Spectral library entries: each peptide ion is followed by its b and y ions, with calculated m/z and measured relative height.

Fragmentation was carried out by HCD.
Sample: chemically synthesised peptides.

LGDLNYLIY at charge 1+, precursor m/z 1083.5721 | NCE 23
286.140 2 b3
295.165 1 y2
399.224 4 b4
513.267 13 b5
571.313 3 y4
676.330 50 b6
685.356 3 y5
789.414 100 b7
902.498 99 b8

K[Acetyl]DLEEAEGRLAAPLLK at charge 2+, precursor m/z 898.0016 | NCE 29
147.113 44 y1
260.197 59 y2
286.140 33 b2
399.224 16 b3
470.334 100 y4
528.266 12 b4
592.301 9 b10^2+
663.338 20 b12^2+
698.893 12 y13^2+
755.435 43 y14^2+
1138.694 12 y11
1254.632 37 b11
1267.737 14 y12
1325.670 94 b12
1535.806 13 b14
1648.891 13 b15

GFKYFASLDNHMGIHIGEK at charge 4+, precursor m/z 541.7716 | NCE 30
147.113 30 y1
205.097 12 b2
292.164 16 y5^2+
333.177 55 y3
341.180 4 y9^3+
377.216 4 y7^2+
379.194 14 y10^3+
417.536 4 y11^3+
442.737 6 y8^2+
446.261 43 y4
455.231 14 y12^3+
484.242 13 y13^3+
496.255 28 b4
507.921 3 y14^3+
511.266 31 y9^2+
568.287 36 y10^2+
583.320 20 y5
611.298 10 y16^3+
625.801 71 y11^2+
643.324 33 b5
653.996 15 y17^3+
673.324 14 b18^3+
682.343 49 y12^2+
714.361 22 b6
725.859 100 y13^2+
734.838 11 b13^2+
753.425 45 y7
761.378 84 y14^2+
791.380 12 b14^2+
801.393 25 b7
834.912 34 y15^2+
859.909 4 b15^2+
884.466 27 y8
916.451 5 b16^2+
1021.525 4 y9

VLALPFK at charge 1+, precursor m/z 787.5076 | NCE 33
147.113 9 y1
213.160 21 b2
284.197 46 b3
294.181 12 y2
391.234 100 y3
397.281 3 b4
494.334 1 b5
504.318 11 y4
575.355 6 y5
688.439 2 y6

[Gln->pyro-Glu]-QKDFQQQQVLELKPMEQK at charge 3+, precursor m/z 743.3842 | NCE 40
147.113 42 y1
240.134 50 b2
275.171 17 y2
315.648 4 b5^2+
355.161 41 b3
379.677 4 b6^2+
404.214 16 y3
443.706 5 b7^2+
502.230 22 b4
535.254 9 y4
630.288 17 b5
632.307 100 y5
758.347 13 b6
760.402 15 y6
873.486 7 y7
886.405 11 b7
1002.529 23 y8
1014.464 10 b8
1113.532 6 b9
1115.613 16 y9
1214.681 5 y10

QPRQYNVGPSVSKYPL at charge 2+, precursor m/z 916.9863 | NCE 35
229.155 100 y2
382.220 7 b3
392.218 26 y3
472.241 8 b8^2+
673.342 8 b5
787.385 19 b6
802.913 41 b14^2+
851.439 10 b15^2+
886.453 34 b7
943.474 32 b8
1127.559 14 b10
1226.628 25 b11
1313.660 23 b12
1441.755 27 b13
1604.818 11 b14

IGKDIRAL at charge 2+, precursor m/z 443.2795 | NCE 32
171.113 6 b2
299.208 1 b3
342.214 3 b6^2+
358.227 17 y6^2+
359.240 20 y3
377.732 2 b7^2+
386.737 33 y7^2+
414.235 10 b4
472.324 43 y4
527.319 2 b5
587.351 100 y5
715.446 14 y6
772.468 73 y7

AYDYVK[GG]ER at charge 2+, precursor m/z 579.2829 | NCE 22
175.119 6 y1
235.108 37 b2
304.162 12 y2
350.135 41 b3
404.719 5 y5^2+
462.233 26 y6^2+
513.198 17 b4
543.764 18 y7^2+
546.299 56 y3
612.266 16 b5
645.368 45 y4
808.431 39 y5
854.404 8 b6
923.458 100 y6
983.447 5 b7

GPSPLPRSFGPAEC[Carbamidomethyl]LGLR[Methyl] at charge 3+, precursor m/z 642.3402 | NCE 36
155.081 33 b2
189.135 21 y1
242.114 11 b3
359.240 10 y3
472.324 7 y4
549.303 2 b6
632.355 14 y5
737.385 65 y13^2+
761.397 13 y6
792.436 6 b8
793.927 16 y14^2+
832.435 11 y7
842.454 100 y15^2+
885.970 55 y16^2+
929.487 6 y8
986.509 7 y9
1220.609 5 y11

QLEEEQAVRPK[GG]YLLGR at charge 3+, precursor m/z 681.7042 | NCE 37
175.119 26 y1
232.140 10 y2
242.150 10 b2
345.224 6 y3
371.193 4 b3
458.309 7 y4
480.785 10 y7^2+
558.835 24 y8^2+
608.370 26 y9^2+
621.372 10 y5
643.888 50 y10^2+
707.917 65 y11^2+
772.439 62 y12^2+
836.960 69 y13^2+
863.510 3 y6
901.481 100 y14^2+
958.023 20 y15^2+
960.562 43 y7

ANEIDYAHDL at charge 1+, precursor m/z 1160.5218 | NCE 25
315.130 4 b3
384.188 100 y3
428.214 3 b4
455.225 48 y4
543.241 6 b5
618.288 44 y5
706.304 8 b6
733.315 33 y6
777.341 22 b7
846.399 13 y7
914.400 79 b8
975.442 6 y8
1029.427 89 b9
1089.485 2 y9